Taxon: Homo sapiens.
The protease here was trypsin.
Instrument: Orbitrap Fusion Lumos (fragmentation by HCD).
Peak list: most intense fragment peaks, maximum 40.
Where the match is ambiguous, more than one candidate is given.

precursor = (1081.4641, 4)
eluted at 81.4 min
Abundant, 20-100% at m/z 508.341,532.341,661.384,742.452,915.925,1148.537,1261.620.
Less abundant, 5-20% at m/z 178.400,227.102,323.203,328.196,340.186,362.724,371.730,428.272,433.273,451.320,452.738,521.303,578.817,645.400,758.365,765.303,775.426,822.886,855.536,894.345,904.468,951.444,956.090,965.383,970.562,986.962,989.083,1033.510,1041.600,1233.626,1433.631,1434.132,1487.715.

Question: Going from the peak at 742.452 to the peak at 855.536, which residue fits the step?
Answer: The gap comes to 113.084. The residue that fits is leucine or isoleucine (L/I), residue mass 113.084.

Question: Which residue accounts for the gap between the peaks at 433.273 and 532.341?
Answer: The separation is 99.068, consistent with valine (V) at residue mass 99.068.

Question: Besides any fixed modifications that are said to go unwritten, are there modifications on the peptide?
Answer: Yes. The peptide carries the following: a TMTpro tag on the N-terminus, phosphorylation on S13, phosphorylation on S15 and a TMTpro tag on K33.

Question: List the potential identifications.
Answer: (tmtpro)-GAVENEEDLPELS(ph)DS(ph)GDEAAWEDEDDADLPHGK(tmtpro)
Confidence in the match: very high
Other possibilities: none close

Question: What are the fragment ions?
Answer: PE internal (227.102), y(3)++ (323.203), LPE internal (340.186), y(4)++ (371.730), y(5)++ (428.272), b(2) (433.273), y(1) (451.320), y(2) (508.341), y(7)++ (521.303), b(3) (532.341), y(8)++ (578.817), y(3) (645.400), b(4) (661.384), y(4) (742.452), y(11)++ (758.365), b(5) (775.426), y(12)++ (822.886), y(5) (855.536), b(6) (904.468), y(13)++ (915.925), y(14)++ (951.444), y(6) (970.562), y(15)++ (986.962), b(7) (1033.510), y(7) (1041.600), b(8) (1148.537), a(9) (1233.626), b(9) (1261.620), b(11) (1487.715)